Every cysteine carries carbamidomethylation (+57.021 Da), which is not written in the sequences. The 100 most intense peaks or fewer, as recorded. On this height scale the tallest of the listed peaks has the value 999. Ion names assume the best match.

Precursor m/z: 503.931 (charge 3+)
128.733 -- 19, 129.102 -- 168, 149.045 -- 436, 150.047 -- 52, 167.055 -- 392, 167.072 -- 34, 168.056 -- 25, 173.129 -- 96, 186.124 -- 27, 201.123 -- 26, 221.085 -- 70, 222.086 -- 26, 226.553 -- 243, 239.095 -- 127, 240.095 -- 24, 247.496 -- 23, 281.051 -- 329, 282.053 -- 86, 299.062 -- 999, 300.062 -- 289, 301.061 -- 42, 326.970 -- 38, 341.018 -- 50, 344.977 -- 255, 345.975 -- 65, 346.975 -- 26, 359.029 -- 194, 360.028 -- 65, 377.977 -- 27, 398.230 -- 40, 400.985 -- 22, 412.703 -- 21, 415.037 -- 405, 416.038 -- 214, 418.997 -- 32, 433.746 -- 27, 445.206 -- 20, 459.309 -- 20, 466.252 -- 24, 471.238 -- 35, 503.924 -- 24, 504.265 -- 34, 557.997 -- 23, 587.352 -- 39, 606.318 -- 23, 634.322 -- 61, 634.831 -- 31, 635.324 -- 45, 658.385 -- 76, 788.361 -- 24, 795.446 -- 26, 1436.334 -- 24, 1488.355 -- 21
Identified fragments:
398.230: y7++
433.746: y8++
587.352: y5+
634.322: y13++
658.385: y6+
795.446: y7+
Candidate: GGKGGASEAHAELVAR
ID confidence: 0.90
Calculated mass: 1508.7696 Da
Intensity explained: 5%
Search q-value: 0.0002
From protein: M18 family aminopeptidase (SAMN02745226_00686, A0A1M7SBR1)
Neutral mass: 1508.771 Da

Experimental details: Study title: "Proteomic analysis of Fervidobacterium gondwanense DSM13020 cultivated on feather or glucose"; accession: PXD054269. The sample was sourced from Fervidobacterium gondwanense DSM 13020. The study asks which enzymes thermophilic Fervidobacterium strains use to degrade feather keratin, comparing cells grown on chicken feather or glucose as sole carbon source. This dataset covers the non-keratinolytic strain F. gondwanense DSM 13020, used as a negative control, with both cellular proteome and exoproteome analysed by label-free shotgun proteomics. Recorded for this sample: strain: DSM 13020; genome: CP126501. Digestion protease: trypsin. Spectra were acquired on Orbitrap Exploris 480.